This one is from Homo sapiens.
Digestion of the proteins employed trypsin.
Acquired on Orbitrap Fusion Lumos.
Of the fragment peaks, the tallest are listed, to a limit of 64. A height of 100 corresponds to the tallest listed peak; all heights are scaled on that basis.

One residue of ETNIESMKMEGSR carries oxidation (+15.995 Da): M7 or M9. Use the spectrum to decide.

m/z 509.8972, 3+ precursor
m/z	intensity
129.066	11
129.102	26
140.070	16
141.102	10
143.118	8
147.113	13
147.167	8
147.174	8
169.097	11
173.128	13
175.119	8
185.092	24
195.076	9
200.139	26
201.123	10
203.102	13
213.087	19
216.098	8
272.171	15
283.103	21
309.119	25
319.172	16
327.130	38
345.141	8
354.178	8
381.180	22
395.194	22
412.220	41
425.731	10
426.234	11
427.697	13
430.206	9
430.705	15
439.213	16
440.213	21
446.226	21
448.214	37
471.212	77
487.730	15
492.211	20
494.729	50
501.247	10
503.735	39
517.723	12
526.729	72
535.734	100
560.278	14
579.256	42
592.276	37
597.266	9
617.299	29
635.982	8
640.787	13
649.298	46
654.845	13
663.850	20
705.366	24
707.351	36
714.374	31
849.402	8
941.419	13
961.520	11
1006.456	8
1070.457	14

M7 bears the modification, and the peptide is ETNIESM(+15.99)KMEGSR. It is M7, and not M9, that fits y6(2+) at 354.178, y5 at 579.256 and y6 at 707.351.

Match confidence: very high
Peaks accounted for: 175.119 -> y1 | 203.102 -> a2 | 213.087 -> b2-H2O | 216.098 -> y4-NH3(2+) | 319.172 -> y3 | 327.130 -> b3-H2O | 345.141 -> b3 | 354.178 -> y6(2+) | 427.697 -> y7(2+) | 430.206 -> y4-H2O | 439.213 -> y8-CH4SO(2+) | 440.213 -> b4-H2O | 448.214 -> y4 | 471.212 -> y8(2+) | 492.211 -> internal ESM(+15.99)K | 503.735 -> y9-CH4SO(2+) | 526.729 -> y9-H2O(2+) | 535.734 -> y9(2+) | 560.278 -> y10-CH4SO(2+) | 579.256 -> y5 | 592.276 -> y10(2+) | 617.299 -> y11-CH4SO(2+) | 640.787 -> y11-NH3(2+) | 649.298 -> y11(2+) | 707.351 -> y6 | 941.419 -> y8 | 1006.456 -> y9-CH4SO | 1070.457 -> y9